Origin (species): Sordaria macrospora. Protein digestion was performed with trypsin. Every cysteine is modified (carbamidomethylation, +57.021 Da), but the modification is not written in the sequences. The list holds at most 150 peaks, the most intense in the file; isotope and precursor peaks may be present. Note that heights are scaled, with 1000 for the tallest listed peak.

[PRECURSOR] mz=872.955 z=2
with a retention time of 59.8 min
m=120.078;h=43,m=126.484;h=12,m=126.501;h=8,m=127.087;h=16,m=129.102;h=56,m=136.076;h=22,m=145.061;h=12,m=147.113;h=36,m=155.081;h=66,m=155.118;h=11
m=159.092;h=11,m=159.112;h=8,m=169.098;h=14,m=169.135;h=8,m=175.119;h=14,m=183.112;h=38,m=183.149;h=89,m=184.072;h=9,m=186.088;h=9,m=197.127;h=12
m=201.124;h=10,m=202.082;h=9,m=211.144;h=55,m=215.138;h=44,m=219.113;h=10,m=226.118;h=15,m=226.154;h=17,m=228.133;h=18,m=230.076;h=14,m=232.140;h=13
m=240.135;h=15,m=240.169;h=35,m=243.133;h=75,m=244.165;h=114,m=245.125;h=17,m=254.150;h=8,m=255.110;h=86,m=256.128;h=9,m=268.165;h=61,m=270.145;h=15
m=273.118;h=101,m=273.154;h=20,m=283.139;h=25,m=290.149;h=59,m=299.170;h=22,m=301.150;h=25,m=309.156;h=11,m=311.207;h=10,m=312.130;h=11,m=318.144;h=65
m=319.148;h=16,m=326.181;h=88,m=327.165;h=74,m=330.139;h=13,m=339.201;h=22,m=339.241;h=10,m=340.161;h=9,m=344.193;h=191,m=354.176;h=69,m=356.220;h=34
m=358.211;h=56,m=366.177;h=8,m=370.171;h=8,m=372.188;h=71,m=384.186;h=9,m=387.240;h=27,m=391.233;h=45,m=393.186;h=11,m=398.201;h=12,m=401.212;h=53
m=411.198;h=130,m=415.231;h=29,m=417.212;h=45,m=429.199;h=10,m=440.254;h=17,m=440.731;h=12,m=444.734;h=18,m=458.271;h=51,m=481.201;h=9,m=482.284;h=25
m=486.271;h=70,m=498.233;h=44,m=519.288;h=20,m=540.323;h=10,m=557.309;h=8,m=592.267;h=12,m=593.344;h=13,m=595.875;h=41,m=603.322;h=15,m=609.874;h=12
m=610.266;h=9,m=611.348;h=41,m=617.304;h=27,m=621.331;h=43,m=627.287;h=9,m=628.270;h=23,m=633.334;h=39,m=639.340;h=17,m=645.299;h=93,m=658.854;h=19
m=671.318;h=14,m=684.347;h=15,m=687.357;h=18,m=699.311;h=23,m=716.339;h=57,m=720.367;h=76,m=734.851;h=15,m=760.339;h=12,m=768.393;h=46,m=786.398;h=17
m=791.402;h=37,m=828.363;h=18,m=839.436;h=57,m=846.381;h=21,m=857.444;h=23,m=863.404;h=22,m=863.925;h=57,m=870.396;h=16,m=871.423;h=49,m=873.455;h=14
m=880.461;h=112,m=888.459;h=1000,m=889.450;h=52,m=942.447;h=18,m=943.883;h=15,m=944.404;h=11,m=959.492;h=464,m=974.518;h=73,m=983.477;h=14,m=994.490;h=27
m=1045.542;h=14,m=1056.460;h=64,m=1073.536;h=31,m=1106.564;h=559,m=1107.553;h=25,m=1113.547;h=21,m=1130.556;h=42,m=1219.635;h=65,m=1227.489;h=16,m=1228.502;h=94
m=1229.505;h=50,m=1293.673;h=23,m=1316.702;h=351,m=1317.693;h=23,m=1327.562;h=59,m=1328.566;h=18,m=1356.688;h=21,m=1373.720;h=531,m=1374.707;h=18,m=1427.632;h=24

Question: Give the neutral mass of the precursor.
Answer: Neutral mass: 1743.895 Da; formula: (m/z − 1.00728) × 2.

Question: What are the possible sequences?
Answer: AGSGVGPIFAPASNQFPK
Estimated confidence: 99%
Other candidates: -

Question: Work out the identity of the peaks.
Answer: 120.078 -> Imm-F | 127.087 -> internal-GP-CO | 129.102 -> y1-H2O | 145.061 -> internal-GS | 147.113 -> y1 | 155.081 -> internal-GP | 169.098 -> internal-AP | 183.149 -> internal-PI-CO | 184.072 -> internal-SN-H2O | 202.082 -> internal-SN | 211.144 -> internal-PI | 219.113 -> internal-FA | 226.154 -> y2-H2O | 240.135 -> internal-APA | 244.165 -> y2 | 245.125 -> a4 | 254.150 -> internal-VGP | 255.110 -> b4-H2O | 256.128 -> internal-PAS | 268.165 -> internal-GPI | 273.118 -> b4 | 301.150 -> internal-GSGV | 312.130 -> internal-SNQ-H2O | 327.165 -> internal-APAS | 330.139 -> internal-SNQ | 344.193 -> a5 | 354.176 -> b5-H2O | 358.211 -> internal-PIF | 370.171 -> internal-PASN | 372.188 -> b5 | 391.233 -> y3 | 411.198 -> b6-H2O | 415.231 -> internal-GPIF | 498.233 -> internal-PASNQ | 519.288 -> y4 | 611.348 -> a8 | 621.331 -> b8-H2O | 633.334 -> y5 | 639.340 -> b8 | 645.299 -> internal-PASNQF | 658.854 -> y12²⁺ | 687.357 -> y13²⁺ | 720.367 -> y6 | 768.393 -> b9-H2O | 791.402 -> y7 | 839.436 -> b10-H2O | 857.444 -> b10 | 888.459 -> y8 | 959.492 -> y9 | 1106.564 -> y10 | 1219.635 -> y11 | 1316.702 -> y12 | 1356.688 -> y13-NH3 | 1373.720 -> y13

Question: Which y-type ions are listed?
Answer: y1, y2, y3, y4, y5, y6, y7, y8, y9, y10, y11, y12 and y13.

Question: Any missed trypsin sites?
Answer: No missed sites.

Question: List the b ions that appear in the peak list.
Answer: b4, b5, b8 and b10.

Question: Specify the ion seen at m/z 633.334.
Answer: m/z 633.334 is identified as y5, representing the last 5 residues (NQFPK), charge 1+.